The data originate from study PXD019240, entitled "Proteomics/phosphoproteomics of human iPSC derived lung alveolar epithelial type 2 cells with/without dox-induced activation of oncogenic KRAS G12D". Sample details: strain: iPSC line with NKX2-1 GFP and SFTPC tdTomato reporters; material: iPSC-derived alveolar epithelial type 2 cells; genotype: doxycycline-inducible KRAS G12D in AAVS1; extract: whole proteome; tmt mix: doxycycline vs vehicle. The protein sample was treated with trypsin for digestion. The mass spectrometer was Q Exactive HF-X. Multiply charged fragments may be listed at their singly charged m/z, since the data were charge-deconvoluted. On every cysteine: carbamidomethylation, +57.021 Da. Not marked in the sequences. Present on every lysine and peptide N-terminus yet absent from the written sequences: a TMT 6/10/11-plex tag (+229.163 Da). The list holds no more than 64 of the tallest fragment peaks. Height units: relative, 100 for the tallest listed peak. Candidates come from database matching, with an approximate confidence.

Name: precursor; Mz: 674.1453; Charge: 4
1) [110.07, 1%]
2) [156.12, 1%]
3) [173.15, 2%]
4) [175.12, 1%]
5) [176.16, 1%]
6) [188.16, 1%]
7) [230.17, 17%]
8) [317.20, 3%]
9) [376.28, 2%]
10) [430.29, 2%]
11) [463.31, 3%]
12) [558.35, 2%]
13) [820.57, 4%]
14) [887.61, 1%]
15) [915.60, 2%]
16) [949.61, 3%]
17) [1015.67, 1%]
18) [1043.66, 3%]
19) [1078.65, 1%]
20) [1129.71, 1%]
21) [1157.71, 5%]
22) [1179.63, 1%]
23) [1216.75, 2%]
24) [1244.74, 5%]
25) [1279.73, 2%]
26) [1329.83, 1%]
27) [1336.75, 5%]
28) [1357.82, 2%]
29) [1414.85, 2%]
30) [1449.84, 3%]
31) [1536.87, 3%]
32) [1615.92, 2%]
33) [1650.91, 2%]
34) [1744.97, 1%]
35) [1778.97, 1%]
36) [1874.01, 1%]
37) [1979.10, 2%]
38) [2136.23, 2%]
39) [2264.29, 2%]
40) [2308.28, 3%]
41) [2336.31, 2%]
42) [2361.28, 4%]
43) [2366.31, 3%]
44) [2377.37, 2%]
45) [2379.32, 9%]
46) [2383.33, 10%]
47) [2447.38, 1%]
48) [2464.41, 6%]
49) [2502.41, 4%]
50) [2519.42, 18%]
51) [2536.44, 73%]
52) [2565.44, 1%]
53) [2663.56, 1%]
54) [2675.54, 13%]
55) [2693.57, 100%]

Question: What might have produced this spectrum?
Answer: SIQKQNSLGSNEEKSK (99%)

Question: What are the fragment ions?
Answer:
parent	2693.57
intact tag	230.17
y8	1336.75
b6	1157.71
b7	1244.74
y3	820.57
b1	317.20
y4	949.61
y10	1536.87
b5	1043.66
y2	463.31
y9	1449.84
y11	1650.91
y1	376.28
b4	915.60
y7	1279.73
a7	1216.75
b8	1357.82
y15	2377.37
b9	1414.85
b2	430.29
y14	2264.29
b3	558.35
y13	2136.23
b11	1615.92
b12	1744.97
y12	1778.97
a5	1015.67
a8	1329.83
y5	1078.65
a4	887.61
b13	1874.01
a6	1129.71